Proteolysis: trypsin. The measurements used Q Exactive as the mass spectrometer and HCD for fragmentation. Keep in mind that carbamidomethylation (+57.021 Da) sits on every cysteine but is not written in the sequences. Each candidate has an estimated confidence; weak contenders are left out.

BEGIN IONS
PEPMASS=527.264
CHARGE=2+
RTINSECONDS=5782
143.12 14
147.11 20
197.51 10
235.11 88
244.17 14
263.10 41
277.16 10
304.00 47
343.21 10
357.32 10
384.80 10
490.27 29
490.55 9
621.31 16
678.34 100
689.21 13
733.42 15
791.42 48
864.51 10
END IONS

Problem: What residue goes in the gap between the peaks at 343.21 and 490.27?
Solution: Delta = 147.06; match: phenylalanine (F) (residue mass 147.07).

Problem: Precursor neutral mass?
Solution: 1052.513 Da. Working: subtract the proton mass 1.00728 from the m/z, then multiply by 2.

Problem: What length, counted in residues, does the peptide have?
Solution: 9 residues in total.

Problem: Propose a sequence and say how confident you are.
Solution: DFLGMFAPR (confidence 99%)

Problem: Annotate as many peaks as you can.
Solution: 235.11 [a2] | 263.10 [b2] | 343.21 [y3] | 490.27 [y4] | 621.31 [y5] | 678.34 [y6] | 791.42 [y7]

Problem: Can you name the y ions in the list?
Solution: y3, y4, y5, y6 and y7.

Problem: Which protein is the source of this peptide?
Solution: Leupaxin (LPXN, A0A3Q1M750), residues 311 to 319.